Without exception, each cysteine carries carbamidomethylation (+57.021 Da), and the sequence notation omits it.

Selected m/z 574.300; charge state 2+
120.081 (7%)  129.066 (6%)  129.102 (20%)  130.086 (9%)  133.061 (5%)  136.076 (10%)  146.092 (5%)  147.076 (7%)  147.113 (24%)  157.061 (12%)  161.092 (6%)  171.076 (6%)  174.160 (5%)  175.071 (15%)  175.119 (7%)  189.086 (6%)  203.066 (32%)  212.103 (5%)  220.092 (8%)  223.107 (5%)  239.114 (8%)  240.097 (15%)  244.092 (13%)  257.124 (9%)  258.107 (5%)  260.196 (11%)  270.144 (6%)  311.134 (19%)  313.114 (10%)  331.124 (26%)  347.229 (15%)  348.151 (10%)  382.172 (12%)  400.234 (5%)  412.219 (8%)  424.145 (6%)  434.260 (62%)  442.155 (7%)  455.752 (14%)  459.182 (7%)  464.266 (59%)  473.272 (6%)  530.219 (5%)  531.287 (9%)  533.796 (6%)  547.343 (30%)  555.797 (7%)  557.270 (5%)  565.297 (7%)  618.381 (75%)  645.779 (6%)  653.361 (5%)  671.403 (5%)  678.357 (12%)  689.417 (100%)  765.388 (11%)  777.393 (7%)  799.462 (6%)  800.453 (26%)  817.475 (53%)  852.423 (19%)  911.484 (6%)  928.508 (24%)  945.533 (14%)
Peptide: SN(deam)QQAAISSIK, 0.95
Mods: deamidation on N2 | Chemical formula: C47H82N14O19 | Monoisotopic mass: 1146.5881 Da | Share of listed intensity explained: 69% | Bond coverage: 9 of 10 | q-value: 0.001 | From protein: Cell surface mannoprotein MP65 (MP65, Q59XX2) | Location: 334-344
Peak annotations: 689.417 [y7] | 618.381 [y6] | 434.260 [y4] | 464.266 [y9-H2O(2+)] | 817.475 [y8] | 203.066 [b2] | 547.343 [y5] | 331.124 [b3] | 800.453 [y8-NH3] | 147.113 [y1] | 928.508 [y9-NH3] | 129.102 [y1-H2O] | 347.229 [y3] | 175.071 [a2] | 945.533 [y9] | 244.092 [N(deam)Q internal] | 260.196 [y2] | 313.114 [b3-H2O] | 130.086 [y1-NH3] | 257.124 [QQ internal] | 459.182 [b4] | 565.297 [parent-H2O(2+)] | 442.155 [b4-NH3] | 799.462 [y8-H2O] | 473.272 [y9(2+)] | 530.219 [b5] | 671.403 [y7-H2O] | 400.234 [y8-H2O(2+)]

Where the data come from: The sample originates from Candida albicans. Proteomic identification of proteins carried by extracellular vesicles isolated from 48-h biofilms of Candida albicans, used to study the vesicles' roles in caspofungin tolerance, biofilm detachment and proteolytic activity. The deposited run covers vesicles from strain SC5314. The digest was prepared with trypsin. The experiment used Q Exactive HF as its mass spectrometer.